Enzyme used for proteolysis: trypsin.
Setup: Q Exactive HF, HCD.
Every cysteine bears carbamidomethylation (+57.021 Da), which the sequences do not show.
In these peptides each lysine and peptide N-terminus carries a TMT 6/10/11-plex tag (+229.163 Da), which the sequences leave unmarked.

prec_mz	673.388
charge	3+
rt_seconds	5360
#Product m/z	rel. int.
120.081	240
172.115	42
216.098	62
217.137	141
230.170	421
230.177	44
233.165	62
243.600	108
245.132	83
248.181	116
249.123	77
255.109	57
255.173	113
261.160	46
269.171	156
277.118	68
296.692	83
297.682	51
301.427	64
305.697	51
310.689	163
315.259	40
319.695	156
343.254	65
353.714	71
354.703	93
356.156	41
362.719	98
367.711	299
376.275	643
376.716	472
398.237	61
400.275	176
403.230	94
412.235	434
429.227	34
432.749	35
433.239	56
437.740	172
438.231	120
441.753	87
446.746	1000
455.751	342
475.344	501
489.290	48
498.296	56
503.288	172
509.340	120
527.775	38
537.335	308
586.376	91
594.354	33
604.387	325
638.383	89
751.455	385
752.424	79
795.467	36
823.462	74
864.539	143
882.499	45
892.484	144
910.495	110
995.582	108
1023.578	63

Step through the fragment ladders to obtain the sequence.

The precursor sits at m/z 673.388 with charge 3+, so the neutral mass is 2017.142 Da.

y series, read from the C-terminus, beginning at water plus a proton (19.018):
y1 376.275: +357.257 = K(+229.16)
y2 475.344: +99.069 = V
y3 604.387: +129.043 = E
y4 751.455: +147.068 = F
y5 864.539: +113.084 = L/I
y6 995.582: +131.043 = M
Beyond the last y ion, up to the whole peptide (MH+): 1022.57 = a stretch of undetermined residues

b series, read from the N-terminus, starting from a proton (1.007):
b1 343.254: +342.247 = L/I with the terminal +229.16
b2 400.275: +57.021 = G
b3 537.335: +137.060 = H
b4 638.383: +101.048 = T
b5 752.424: +114.041 = N
b6 823.462: +71.038 = A
b7 910.495: +87.033 = S
b8 1023.578: +113.083 = L/I

The peptide that matches is LGHTNASIMLFEVK, with a calculated mass of 2017.144 Da. Caveat: nothing in these steps tells L from I.

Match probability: 0.99
Interpreted peaks: F immonium 120.081; int. TN 216.098; int. IM-CO 217.137; intact tag 230.170; int. LF-CO 233.165; int. IM 245.132; int. FE-CO 249.123; int. LF 261.160; b3++ 269.171; int. FE 277.118; b4-H2O++ 310.689; a1 315.259; b4++ 319.695; b1 343.254; b5-H2O++ 367.711; y1 376.275; b5++ 376.716; b2 400.275; b6-H2O++ 403.230; b6++ 412.235; b7-H2O++ 446.746; b7++ 455.751; y2 475.344; y6-H2O++ 489.290; y6++ 498.296; b8-H2O++ 503.288; a3 509.340; b3 537.335; y3-H2O 586.376; y3 604.387; b4 638.383; y4 751.455; b5 752.424; a6 795.467; b6 823.462; y5 864.539; a7 882.499; b7-H2O 892.484; b7 910.495; y6 995.582; b8 1023.578